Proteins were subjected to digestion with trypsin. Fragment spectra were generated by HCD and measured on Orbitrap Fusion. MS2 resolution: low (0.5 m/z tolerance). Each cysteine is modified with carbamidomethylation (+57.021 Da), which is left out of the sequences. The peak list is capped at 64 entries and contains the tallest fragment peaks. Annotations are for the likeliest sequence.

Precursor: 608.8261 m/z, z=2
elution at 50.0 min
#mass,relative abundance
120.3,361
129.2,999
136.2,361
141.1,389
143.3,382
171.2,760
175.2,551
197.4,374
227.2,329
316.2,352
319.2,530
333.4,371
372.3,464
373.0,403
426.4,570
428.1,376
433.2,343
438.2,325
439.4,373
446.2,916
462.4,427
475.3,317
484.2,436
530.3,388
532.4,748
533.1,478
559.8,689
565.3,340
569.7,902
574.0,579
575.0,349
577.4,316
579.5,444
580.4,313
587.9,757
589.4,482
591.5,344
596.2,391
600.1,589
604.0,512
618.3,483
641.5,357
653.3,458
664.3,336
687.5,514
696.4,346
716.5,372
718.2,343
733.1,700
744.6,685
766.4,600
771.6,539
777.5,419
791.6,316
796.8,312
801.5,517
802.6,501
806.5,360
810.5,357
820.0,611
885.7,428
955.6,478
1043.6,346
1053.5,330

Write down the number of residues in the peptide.
It contains 10 residues.

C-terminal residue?
Arginine [R].

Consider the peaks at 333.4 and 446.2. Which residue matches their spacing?
Delta = 112.8; match: leucine or isoleucine (L/I) (residue mass 113.1).

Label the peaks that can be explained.
120.3 is Imm-F, 175.2 is y1, 333.4 is y3, 446.2 is y4, 530.3 is b4, 600.1 is precursor-18(2+), 687.5 is y6, 955.6 is b8

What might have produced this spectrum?
[Gln->pyro-Glu]-QFRDQIIASR (prob. 99%)

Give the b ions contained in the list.
b4 and b8.

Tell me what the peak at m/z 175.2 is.
That's y1 at m/z 175.2, in other words the last residue (R), charge 1+.